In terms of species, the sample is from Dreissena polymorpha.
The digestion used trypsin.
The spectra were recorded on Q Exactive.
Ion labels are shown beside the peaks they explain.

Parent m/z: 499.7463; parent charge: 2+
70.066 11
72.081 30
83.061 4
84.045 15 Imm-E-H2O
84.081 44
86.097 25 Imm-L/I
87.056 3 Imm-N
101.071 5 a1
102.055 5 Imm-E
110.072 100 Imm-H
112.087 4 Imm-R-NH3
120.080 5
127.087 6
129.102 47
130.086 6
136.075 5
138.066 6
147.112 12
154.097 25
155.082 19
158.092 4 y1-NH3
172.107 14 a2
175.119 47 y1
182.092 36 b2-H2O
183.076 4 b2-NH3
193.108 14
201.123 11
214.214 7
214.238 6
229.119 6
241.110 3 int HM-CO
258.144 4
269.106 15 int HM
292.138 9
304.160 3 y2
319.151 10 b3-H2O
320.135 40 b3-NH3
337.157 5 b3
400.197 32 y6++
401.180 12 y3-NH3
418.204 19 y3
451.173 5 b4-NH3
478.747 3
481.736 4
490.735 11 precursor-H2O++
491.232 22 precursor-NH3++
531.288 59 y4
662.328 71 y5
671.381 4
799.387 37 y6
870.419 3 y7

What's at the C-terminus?
Arginine (R).

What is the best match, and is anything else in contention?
{"QAHMLNER": 0.99}

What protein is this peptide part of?
G-protein coupled receptors family 1 profile domain-containing protein (DPMN_166290, A0A9D4EZ76), residues 214 to 221 (other genes whose proteins hold it: 1).

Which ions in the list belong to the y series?
y1, y2, y3, y4, y5, y6 and y7.

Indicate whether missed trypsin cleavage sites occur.
None present.